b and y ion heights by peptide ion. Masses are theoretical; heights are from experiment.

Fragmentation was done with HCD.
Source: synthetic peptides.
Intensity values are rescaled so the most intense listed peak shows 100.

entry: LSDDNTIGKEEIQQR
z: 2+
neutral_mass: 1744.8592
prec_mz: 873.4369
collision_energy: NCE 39
175.12 36 y1 / 201.12 11 b2 / 303.18 13 y2 / 431.18 9 b4
431.24 19 y3 / 544.32 29 y4 / 673.36 26 y5 / 802.41 39 y6
930.50 14 y7 / 987.52 100 y8 / 1100.61 36 y9 / 1201.65 14 y10
1315.70 3 y11
END

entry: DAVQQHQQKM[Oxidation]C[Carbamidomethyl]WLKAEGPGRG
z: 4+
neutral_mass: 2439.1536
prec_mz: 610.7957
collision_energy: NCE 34
187.07 100 b2 / 193.61 4 y4(2+) / 232.14 1 y2 / 286.14 17 b3
289.16 3 y3 / 386.21 41 y8(2+) / 386.21 41 y4 / 414.20 5 b4
442.75 7 y9(2+) / 443.24 67 y5 / 502.58 3 y13(3+) / 532.27 3 b9(2+)
535.79 6 y10(2+) / 542.26 2 b5 / 545.27 4 y14(3+) / 572.28 39 y6
615.81 8 y11(2+) / 633.64 14 y16(3+) / 643.32 78 y7 / 676.33 5 y17(3+)
689.32 8 y12(2+) / 719.01 12 y18(3+) / 752.04 12 y19(3+) / 753.37 7 y13(2+)
771.41 34 y8 / 817.40 4 y14(2+) / 884.49 9 y9 / 949.96 3 y16(2+)
END

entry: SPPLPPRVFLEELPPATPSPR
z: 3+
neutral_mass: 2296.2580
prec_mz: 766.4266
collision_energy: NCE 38
175.12 11 y1 / 185.09 32 b2 / 272.17 6 y2 / 282.14 26 b3
363.20 20 y7(2+) / 395.23 8 b4 / 411.73 58 y8(2+) / 456.26 22 y4
557.30 13 y5 / 628.34 12 y6 / 681.87 3 b12(2+) / 725.39 65 y7
822.45 100 y8 / 854.97 3 y15(2+) / 903.50 3 y16(2+) / 935.53 7 y9
952.03 32 y17(2+) / 1008.57 7 y18(2+) / 1057.09 66 y19(2+) / 1064.57 7 y10
1193.62 3 y11 / 1233.70 6 b11 / 1306.70 2 y12 / 1362.74 29 b12
1453.77 2 y13 / 1475.83 6 b13
END

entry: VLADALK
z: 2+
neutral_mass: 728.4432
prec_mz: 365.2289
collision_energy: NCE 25
147.11 7 y1 / 213.16 17 b2 / 260.20 7 y2 / 284.20 1 b3
315.69 2 y6(2+) / 331.23 12 y3 / 399.22 1 b4 / 446.26 7 y4
470.26 1 b5 / 517.30 100 y5 / 630.38 51 y6
END

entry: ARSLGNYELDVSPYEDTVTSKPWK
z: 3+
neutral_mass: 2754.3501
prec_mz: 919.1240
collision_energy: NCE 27
147.11 8 y1 / 333.19 7 y2 / 428.26 3 b4 / 430.24 33 y3
446.22 15 b8(2+) / 502.76 9 b9(2+) / 558.34 8 y4 / 560.28 42 b10(2+)
595.81 9 y10(2+) / 599.33 9 b6 / 609.81 13 b11(2+) / 645.37 12 y5
653.33 25 b12(2+) / 677.34 6 y11(2+) / 701.85 4 b13(2+) / 725.86 100 y12(2+)
746.42 35 y6 / 762.39 16 b7 / 769.38 35 y13(2+) / 818.91 7 y14(2+)
845.49 15 y7 / 876.43 3 y15(2+) / 891.43 37 b8 / 932.97 3 y16(2+)
946.54 18 y8 / 955.94 5 b17(2+) / 1004.52 22 b9 / 1061.56 26 y9
1119.54 78 b10 / 1190.61 19 y10 / 1218.61 37 b11 / 1305.64 67 b12
1353.67 13 y11 / 1450.72 64 y12 / 1537.75 27 y13 / 1751.85 4 y15
END

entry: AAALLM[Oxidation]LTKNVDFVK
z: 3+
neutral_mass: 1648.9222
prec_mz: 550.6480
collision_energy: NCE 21
143.08 23 b2 / 147.11 1 y1 / 214.12 9 b3 / 246.18 1 y2
327.20 4 b4 / 393.25 1 y3 / 425.25 1 y7(2+) / 440.29 1 b5
465.28 1 b9(2+) / 475.77 1 y8(2+) / 508.28 2 y4 / 522.30 1 b10(2+)
532.31 1 y9(2+) / 571.83 1 b11(2+) / 587.32 1 b6 / 605.83 6 y10(2+)
607.34 1 y5 / 629.35 1 b12(2+) / 662.37 29 y11(2+) / 700.41 1 b7
718.91 26 y12(2+) / 721.39 3 y6 / 752.42 1 b14(2+) / 754.43 100 y13(2+)
789.95 10 y14(2+) / 801.45 1 b8 / 929.55 1 b9 / 950.53 1 y8
1043.59 1 b10 / 1063.61 1 y9
END

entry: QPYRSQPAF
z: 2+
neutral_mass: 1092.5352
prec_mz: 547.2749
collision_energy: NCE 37
166.09 100 y1 / 226.12 9 b2 / 237.12 13 y2 / 316.66 5 b5(2+)
334.18 33 y3 / 464.74 42 b8(2+) / 632.32 47 b5 / 760.37 7 b6
868.43 33 y7 / 965.48 14 y8
END

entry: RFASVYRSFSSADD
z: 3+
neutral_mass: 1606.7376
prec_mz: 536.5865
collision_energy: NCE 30
134.04 39 y1 / 249.07 34 y2 / 320.11 2 y3 / 440.74 5 b7(2+)
462.25 3 b4 / 484.26 3 b8(2+) / 557.79 8 b9(2+) / 561.31 2 b5
601.31 16 b10(2+) / 644.83 40 b11(2+) / 680.34 62 b12(2+) / 737.86 100 b13(2+)
END

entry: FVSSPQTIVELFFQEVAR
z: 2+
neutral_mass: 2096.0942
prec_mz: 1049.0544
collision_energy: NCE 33
175.12 12 y1 / 246.16 8 y2 / 247.14 32 b2 / 345.22 8 y3
749.39 34 y6 / 838.95 12 y14(2+) / 896.46 54 y7 / 1009.55 39 y8
1138.59 55 y9 / 1237.66 100 y10 / 1350.74 14 y11 / 1451.79 33 y12
1676.90 11 y14
END

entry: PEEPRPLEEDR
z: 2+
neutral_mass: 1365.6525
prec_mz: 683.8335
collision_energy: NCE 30
175.12 40 y1 / 227.10 9 b2 / 290.15 30 y2 / 356.15 7 b3
419.19 10 y3 / 506.26 100 y8(2+) / 548.23 2 y4 / 570.79 35 y9(2+)
609.30 5 b5 / 661.32 1 y5 / 758.37 13 y6 / 948.48 7 b8
1077.52 21 b9 / 1192.55 30 b10
END

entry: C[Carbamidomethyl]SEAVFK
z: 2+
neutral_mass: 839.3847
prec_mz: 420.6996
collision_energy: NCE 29
147.11 48 y1 / 248.07 17 b2 / 294.18 100 y2 / 340.68 1 y6(2+)
377.11 17 b3 / 393.25 22 y3 / 448.15 24 b4 / 464.29 42 y4
547.22 4 b5 / 593.33 39 y5 / 680.36 49 y6 / 694.29 1 b6
END

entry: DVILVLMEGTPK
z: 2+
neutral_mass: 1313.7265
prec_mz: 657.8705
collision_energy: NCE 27
147.11 5 y1 / 215.10 62 b2 / 244.17 35 y2 / 328.19 83 b3
345.21 24 y3 / 402.23 12 y4 / 441.27 62 b4 / 531.28 19 y5
540.34 34 b5 / 550.82 2 y10(2+) / 653.42 15 b6 / 662.32 49 y6
775.40 89 y7 / 784.46 4 b7 / 874.47 100 y8 / 913.51 4 b8
970.53 3 b9 / 987.55 93 y9 / 1100.64 29 y10
END